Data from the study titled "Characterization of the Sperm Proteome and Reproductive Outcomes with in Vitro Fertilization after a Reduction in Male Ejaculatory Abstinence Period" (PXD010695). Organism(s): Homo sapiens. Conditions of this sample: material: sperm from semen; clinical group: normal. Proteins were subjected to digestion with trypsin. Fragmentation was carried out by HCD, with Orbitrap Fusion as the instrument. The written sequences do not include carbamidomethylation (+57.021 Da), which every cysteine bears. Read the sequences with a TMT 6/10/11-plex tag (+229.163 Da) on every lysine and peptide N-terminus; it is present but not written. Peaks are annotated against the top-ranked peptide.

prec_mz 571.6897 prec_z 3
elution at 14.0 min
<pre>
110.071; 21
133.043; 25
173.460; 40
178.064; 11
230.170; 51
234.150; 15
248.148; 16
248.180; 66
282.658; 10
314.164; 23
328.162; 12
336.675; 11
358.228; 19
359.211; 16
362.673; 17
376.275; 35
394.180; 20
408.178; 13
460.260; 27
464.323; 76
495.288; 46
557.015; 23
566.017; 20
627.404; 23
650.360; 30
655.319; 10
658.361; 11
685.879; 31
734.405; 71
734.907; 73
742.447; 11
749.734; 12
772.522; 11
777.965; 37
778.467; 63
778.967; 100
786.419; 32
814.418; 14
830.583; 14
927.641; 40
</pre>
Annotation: tag ion (230.170), b1 (359.211), y1 (376.275), b2 (460.260), y4 2+ (464.323), p-NH3 3+ (566.017), y7 2+ (627.404), b4 (658.361), b5 (786.419), y3 (830.583), y4 (927.641)
Candidates, best first: {"ETPTQPPKK": "firm"}
Modifications: only the fixed ones | Chemical formula: C69[13C]12H136N15[15N]3O21 | Theoretical neutral mass: 1712.0441 Da | Precursor error: +1.8 ppm | Explained intensity: 29% | Cleavages seen: 6 of 8 | Observed mass: 1712.047 Da | Order not fixed by the main ion series: P3-T4, P7-K8